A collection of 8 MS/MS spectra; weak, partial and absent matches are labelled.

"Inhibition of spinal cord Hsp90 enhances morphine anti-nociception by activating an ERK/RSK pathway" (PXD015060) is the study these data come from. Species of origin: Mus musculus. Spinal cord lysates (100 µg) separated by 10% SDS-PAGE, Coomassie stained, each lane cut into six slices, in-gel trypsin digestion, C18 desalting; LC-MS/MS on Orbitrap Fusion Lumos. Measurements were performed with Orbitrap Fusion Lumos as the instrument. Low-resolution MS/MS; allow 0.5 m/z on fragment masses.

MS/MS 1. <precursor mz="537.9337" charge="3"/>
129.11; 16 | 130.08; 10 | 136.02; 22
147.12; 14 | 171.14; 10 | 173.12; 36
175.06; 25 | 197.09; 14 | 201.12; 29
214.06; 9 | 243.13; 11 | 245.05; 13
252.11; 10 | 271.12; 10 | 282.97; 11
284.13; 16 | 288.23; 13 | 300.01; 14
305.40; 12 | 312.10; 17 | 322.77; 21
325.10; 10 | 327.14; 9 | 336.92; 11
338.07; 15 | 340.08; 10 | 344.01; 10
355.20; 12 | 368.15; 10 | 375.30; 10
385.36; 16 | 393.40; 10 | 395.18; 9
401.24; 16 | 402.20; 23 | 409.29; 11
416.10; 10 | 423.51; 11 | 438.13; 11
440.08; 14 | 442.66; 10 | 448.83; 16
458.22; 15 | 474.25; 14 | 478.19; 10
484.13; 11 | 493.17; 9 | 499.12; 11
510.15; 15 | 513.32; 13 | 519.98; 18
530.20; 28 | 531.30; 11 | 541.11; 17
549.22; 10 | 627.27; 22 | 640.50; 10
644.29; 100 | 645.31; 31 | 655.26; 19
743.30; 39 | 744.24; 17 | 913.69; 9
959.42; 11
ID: VTS(+79.97)LTACLVNQNLR
Reliability: leaning
Other contenders: VTSLT(+79.97)ACLVNQNLR (doubtful); VT(+79.97)SLTACLVNQNLR (doubtful)
Localization is not certain.
Marked peaks (top candidate): 173.12 a2; 175.06 y1; 201.12 b2; 271.12 y2-NH3; 288.23 y2; 322.77 y5^2; 340.08 a3; 368.15 b3; 402.20 y3; 530.20 y4; 531.30 y4 isotope; 627.27 y5-NH3; 644.29 y5; 645.31 y5 isotope; 743.30 y6; 744.24 y6 isotope; 959.42 y8

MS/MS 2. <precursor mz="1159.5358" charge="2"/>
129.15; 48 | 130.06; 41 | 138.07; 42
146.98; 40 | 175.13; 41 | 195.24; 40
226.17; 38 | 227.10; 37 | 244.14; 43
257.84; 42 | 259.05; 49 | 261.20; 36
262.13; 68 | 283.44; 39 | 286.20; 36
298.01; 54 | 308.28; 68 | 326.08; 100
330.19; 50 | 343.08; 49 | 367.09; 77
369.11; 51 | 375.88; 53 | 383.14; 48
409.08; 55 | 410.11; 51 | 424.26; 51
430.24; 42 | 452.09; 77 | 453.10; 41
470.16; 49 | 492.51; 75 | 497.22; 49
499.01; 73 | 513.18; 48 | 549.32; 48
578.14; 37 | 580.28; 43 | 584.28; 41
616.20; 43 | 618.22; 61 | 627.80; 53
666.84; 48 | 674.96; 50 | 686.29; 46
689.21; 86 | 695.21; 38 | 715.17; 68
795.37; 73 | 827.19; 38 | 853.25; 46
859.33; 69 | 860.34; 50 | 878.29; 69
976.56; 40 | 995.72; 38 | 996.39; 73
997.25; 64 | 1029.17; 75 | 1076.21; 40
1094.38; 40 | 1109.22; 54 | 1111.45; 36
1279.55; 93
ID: no confident match

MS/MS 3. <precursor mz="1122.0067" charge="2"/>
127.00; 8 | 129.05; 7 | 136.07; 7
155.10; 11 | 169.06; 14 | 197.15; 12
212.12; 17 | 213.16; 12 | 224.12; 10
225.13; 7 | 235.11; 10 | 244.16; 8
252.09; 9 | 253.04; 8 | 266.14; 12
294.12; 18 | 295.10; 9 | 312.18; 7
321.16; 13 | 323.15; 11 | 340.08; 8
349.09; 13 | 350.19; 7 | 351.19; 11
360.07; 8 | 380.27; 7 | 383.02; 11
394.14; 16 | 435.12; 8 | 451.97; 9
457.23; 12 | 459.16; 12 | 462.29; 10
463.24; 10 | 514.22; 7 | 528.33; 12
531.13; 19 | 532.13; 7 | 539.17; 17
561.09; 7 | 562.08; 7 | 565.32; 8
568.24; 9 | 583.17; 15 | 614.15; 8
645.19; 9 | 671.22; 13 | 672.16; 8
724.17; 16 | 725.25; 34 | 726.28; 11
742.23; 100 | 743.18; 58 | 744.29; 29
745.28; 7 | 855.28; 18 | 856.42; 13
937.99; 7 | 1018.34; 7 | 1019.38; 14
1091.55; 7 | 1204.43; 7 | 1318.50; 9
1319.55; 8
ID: unknown

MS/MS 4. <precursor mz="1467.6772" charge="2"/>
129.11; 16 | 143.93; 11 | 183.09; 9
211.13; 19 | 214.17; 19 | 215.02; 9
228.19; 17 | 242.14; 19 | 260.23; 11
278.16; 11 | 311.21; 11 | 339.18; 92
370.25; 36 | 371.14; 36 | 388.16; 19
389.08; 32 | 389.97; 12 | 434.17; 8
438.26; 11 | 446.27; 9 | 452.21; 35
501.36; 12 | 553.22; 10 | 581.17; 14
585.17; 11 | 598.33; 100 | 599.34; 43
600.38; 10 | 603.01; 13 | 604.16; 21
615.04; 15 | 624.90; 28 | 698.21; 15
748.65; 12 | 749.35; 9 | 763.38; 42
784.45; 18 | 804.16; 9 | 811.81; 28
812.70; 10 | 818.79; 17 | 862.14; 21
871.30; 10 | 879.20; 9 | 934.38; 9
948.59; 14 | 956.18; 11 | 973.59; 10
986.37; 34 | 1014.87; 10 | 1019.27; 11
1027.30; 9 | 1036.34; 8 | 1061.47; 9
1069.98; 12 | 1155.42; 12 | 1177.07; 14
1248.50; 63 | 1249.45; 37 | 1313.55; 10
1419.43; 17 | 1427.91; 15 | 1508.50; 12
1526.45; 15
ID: none found

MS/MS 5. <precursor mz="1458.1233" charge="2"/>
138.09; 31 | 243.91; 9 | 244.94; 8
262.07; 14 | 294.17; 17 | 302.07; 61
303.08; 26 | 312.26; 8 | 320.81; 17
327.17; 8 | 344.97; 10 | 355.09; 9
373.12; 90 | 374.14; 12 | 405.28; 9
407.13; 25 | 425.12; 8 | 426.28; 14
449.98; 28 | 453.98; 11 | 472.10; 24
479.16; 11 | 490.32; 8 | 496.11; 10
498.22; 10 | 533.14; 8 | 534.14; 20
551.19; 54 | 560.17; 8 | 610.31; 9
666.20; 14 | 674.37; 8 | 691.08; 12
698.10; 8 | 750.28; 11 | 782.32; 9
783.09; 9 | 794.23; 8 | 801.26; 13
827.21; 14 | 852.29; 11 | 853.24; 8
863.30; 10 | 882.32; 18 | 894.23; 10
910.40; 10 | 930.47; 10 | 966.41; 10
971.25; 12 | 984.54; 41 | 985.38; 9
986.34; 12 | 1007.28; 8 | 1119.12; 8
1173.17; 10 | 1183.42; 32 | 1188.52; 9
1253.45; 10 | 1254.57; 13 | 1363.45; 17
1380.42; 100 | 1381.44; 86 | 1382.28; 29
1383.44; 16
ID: no peptide assigned

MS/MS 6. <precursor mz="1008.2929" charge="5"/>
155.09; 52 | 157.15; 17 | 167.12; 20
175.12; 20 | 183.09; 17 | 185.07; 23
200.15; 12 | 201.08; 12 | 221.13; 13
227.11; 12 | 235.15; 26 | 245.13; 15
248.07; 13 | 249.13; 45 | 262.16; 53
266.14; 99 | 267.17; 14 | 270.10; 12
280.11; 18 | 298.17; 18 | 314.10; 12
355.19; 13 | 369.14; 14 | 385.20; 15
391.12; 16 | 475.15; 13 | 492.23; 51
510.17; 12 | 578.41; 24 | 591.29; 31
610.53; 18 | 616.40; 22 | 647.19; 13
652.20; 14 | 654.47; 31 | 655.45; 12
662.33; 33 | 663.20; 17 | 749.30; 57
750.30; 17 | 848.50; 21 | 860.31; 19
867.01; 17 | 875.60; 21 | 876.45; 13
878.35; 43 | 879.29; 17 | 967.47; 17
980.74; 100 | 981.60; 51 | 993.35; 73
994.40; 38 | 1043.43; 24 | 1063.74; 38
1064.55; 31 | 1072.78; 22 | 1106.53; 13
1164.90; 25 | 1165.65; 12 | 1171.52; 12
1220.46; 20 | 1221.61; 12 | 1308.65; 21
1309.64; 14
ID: unknown

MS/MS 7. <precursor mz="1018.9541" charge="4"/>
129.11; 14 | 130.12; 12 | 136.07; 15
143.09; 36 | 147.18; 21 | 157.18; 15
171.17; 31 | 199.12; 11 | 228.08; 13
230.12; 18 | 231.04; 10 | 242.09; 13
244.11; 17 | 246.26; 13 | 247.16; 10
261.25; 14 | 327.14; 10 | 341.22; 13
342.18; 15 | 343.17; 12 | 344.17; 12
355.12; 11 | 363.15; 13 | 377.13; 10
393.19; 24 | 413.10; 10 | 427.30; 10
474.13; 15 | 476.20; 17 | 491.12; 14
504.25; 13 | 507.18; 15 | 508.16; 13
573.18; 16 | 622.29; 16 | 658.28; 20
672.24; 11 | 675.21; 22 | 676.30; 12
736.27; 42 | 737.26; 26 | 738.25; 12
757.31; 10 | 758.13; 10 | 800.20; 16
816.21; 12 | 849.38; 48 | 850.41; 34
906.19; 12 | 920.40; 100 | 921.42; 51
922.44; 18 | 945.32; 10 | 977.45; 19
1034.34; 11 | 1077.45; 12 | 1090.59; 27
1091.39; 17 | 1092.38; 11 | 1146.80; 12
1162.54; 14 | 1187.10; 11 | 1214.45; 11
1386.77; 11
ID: unknown

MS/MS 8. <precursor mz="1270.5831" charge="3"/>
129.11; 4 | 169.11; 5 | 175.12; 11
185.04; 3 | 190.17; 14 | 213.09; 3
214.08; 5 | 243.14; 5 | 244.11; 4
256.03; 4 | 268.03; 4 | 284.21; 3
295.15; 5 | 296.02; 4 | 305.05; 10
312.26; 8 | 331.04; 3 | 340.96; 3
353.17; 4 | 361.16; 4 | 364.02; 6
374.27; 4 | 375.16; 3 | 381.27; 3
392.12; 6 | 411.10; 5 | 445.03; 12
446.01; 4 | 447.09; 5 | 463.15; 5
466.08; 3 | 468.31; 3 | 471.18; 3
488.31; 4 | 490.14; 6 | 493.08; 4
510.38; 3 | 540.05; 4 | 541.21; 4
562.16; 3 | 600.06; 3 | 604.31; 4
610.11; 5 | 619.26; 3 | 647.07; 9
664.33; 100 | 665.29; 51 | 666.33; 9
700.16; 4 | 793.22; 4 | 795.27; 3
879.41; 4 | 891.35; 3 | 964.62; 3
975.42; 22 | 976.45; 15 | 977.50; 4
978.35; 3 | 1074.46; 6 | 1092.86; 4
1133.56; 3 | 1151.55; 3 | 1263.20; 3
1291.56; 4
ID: no reliable match